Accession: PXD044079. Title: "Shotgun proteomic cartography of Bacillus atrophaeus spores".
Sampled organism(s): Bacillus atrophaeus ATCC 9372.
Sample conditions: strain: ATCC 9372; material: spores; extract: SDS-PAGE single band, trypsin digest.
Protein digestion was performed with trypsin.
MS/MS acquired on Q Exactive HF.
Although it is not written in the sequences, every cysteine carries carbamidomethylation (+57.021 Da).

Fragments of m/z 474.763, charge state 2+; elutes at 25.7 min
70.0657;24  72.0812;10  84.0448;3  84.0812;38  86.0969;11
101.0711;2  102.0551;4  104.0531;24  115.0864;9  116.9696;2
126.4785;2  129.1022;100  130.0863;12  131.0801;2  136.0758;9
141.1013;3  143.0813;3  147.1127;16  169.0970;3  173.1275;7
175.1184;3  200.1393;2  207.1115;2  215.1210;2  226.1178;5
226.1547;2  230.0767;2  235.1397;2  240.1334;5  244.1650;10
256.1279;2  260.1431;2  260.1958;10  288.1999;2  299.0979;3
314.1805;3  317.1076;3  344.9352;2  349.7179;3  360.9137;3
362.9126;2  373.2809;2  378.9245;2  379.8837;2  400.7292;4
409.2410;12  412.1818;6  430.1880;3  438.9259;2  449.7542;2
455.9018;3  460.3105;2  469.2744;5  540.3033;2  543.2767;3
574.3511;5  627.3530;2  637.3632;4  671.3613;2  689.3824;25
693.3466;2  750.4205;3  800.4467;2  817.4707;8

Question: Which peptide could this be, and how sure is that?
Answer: MKDNSLLK
Estimated probability: 99%

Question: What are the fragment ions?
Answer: Imm-K-NH3 at 84.0812, Imm-L/I at 86.0969, Imm-M at 104.0531, y1-H2O at 129.1022, y1-NH3 at 130.0863, y1 at 147.1127, b2 at 260.1431, y2 at 260.1958, internal-DNS-H2O at 299.0979, internal-DNS at 317.1076, y3 at 373.2809, y7-NH3^2+ at 400.7292, y7^2+ at 409.2410, internal-DNSL at 430.1880, y4 at 460.3105, y5 at 574.3511, y6-H2O at 671.3613, y6 at 689.3824, y7-NH3 at 800.4467, y7 at 817.4707